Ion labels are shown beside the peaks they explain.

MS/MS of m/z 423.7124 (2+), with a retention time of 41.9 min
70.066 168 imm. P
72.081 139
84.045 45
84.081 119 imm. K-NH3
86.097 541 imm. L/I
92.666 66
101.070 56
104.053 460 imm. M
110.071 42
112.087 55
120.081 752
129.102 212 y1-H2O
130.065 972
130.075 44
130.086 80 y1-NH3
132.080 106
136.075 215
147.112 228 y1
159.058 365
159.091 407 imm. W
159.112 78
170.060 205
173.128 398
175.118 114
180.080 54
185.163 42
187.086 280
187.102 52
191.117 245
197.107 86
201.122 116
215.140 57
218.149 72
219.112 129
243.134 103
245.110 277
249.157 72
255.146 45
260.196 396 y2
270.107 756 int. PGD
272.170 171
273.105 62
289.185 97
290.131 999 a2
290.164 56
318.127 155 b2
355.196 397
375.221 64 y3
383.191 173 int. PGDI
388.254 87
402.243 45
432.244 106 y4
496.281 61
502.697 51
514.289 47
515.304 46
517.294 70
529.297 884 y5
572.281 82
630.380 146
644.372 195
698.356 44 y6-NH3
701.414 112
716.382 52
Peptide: MWPGDIK
Estimated probability: 98%
Other contenders: n/a
Formula: C39H59N9O10S
Theoretical neutral mass: 845.4106 Da
Precursor mass error: -0.4 ppm
Backbone bonds with an ion: 5 of 6
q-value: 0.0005
Order not shown by the fragments: M1-W2

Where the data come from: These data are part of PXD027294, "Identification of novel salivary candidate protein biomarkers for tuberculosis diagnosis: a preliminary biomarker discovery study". Taxonomy: Homo sapiens. Conditions of this sample: material: saliva. The peptides result from digestion with trypsin. Fragmentation by HCD; spectra measured on Q Exactive.